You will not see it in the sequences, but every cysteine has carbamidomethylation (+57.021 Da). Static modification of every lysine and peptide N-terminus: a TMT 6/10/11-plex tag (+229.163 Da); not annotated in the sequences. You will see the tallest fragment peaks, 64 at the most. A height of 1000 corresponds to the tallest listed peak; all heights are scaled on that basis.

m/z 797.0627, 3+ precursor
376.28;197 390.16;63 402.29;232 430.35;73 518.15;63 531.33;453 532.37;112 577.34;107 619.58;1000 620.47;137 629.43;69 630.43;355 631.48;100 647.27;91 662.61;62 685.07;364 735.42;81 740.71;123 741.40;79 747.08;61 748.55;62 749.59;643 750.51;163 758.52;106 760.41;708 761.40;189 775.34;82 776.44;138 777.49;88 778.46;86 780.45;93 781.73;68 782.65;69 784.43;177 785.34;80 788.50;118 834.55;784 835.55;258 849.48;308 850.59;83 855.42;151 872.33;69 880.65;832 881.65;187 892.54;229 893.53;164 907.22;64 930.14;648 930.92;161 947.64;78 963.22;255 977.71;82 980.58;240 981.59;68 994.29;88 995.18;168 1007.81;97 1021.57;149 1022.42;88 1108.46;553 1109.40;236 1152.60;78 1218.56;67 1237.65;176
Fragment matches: y3 (402.29), y4 (531.33), y5 (630.43), y7 (892.54), y8 (1021.57), y9 (1152.60), y15++ (907.22), b2 (430.35), b6 (849.48), b9 (1237.65), b9++ (619.58), b10++ (685.07), b11++ (749.59), b13++ (880.65), b14++ (930.14), y6-NH3 (776.44), b5-H2O (760.41), b7 or y16++ (980.58), b17++ or b8 (1108.46), y4 isotope (532.37), y5 isotope (631.48), y6-NH3 isotope (777.49), b6 isotope (850.59), y7 isotope (893.53), y8 isotope (1022.42)
Candidates:
- SIFNSAMQEMEVYVENIR: secure
Chemical formula: C101[13C]4H166N25[15N]O33S2
Calculated monoisotopic mass: 2388.1657 Da
Error: +0.3 ppm
Cleavages seen: 9 of 17
Source protein: MYND-type zinc finger-containing chromatin reader ZMYND8 (ZMYND8, Q9ULU4)
Observed mass: 2388.166 Da
Residues the ladder does not order: S1-I2, N4-A6, M7-E9, V12-Y13, N16-R18

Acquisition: Organism: Homo sapiens. Enzyme used for proteolysis: trypsin. Setup: Orbitrap Fusion, CID. Fragment tolerance: 0.5 m/z.